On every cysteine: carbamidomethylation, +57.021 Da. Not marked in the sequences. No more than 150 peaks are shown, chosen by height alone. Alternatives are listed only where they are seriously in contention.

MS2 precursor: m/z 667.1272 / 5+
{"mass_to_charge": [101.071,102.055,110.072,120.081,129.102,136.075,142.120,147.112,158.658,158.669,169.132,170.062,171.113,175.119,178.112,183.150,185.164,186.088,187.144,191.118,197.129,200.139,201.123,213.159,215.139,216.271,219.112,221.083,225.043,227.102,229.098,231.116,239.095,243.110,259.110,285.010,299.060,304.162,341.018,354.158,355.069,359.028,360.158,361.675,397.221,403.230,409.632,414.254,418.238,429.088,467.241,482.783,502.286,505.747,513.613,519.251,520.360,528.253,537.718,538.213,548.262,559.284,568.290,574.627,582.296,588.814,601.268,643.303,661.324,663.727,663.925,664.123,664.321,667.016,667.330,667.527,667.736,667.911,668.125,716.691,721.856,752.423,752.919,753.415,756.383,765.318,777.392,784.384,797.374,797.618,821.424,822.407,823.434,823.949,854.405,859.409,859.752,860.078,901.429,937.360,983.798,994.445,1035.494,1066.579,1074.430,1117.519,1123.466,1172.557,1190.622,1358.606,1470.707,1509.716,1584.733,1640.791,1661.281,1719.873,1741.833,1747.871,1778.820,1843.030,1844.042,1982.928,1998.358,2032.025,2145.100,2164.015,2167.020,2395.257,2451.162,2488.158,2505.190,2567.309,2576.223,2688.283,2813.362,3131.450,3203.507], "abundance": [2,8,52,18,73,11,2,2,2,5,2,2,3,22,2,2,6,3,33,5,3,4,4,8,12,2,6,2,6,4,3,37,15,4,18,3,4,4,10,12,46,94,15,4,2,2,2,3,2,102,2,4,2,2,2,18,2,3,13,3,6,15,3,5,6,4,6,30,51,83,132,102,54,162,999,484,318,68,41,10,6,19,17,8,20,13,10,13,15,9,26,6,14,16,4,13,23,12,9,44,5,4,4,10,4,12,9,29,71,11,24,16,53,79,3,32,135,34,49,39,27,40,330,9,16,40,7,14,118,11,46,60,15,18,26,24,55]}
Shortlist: {"KANAEELANNLKQEGHNLGLLHGDMDQSER": "99%"}
Formula: C137H223N45O50S
Precursor error: -0.4 ppm
Bonds covered: 19 of 29
Protein's organism: Homo sapiens
Residues the ladder does not order: A4-E6, K12-E14, G15-H16, L18-G19, G23-D24, M25-D26, Q27-S28
Peak annotations: 663.925: precursor-NH3^5 M+1, 664.123: precursor-NH3^5 M+2, 663.727: precursor-NH3^5, 2567.309: b_24+, 3203.507: y_29+, 664.321: precursor-NH3^5 M+3, 1584.733: y_14+, 110.072: H immonium, 1778.820: y_16+, 2505.190: y_22+, 937.360: y_8+, 2164.015: y_19+, 1747.871: b_16+, 1719.873: a_16+, 643.303: b_6+, 2813.362: b_26+, 1470.707: y_13+, 175.119: y_1+, 756.383: b_7+, 519.251: y_4+, 1509.716: y_27++, 2145.100: b_20+, 2576.223: y_23+, 2395.257: b_22+, 859.409: y_23+++, 537.718: y_9++, 765.318: y_6+, 2488.158: y_22-NH3+, 777.392: b_14++, 2032.025: b_19+, 102.055: E immonium, 200.139: b_2+, 304.162: y_2+, 1074.430: y_9+, 528.253: b_10++, 101.071: Q immonium

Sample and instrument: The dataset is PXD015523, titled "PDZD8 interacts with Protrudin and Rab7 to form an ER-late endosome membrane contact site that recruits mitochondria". Organism: Homo sapiens. Sample details: strain: HCT116; material: cells; treatment: DSP crosslinking; extract: immunoprecipitation, on-bead tryptic digest. Enzymatic digestion was performed using trypsin. The peptides were measured on Q Exactive Plus. Charge deconvolution was applied to those fragments whose charge was readable.